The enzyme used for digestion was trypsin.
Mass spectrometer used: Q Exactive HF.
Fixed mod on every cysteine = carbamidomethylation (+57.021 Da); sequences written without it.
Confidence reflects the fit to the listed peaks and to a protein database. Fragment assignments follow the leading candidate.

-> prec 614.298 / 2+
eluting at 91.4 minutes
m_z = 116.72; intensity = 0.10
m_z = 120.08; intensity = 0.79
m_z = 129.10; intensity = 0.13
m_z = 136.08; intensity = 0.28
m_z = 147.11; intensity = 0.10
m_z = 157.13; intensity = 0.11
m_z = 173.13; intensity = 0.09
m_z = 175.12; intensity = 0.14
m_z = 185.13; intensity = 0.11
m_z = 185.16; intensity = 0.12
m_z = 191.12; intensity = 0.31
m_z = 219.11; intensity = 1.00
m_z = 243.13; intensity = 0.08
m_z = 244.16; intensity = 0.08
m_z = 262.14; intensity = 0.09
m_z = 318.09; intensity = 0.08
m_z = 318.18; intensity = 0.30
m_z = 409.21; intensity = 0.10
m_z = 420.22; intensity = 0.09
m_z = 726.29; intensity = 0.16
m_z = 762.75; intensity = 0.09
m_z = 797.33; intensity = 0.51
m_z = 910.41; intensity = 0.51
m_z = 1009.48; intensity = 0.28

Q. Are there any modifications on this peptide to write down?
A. Negative.

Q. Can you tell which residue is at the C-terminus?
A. Lysine (K)

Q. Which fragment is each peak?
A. 147.11 (y1), 262.14 (y2), 409.21 (y3), 726.29 (y6), 797.33 (y7), 910.41 (y8), 1009.48 (y9), 219.11 (b2), 318.18 (b3), 129.10 (y1-H2O), 191.12 (a2), 157.13 (int(LA-CO)), 185.13 (int(LA)), 318.09 (int(SDD)), 120.08 (immonium F)

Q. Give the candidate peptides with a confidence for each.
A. FAVLASDDFDK 0.99

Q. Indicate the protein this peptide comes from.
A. Glypican-1 (GPC1, A0A2B4SDA6), residues 75 to 85.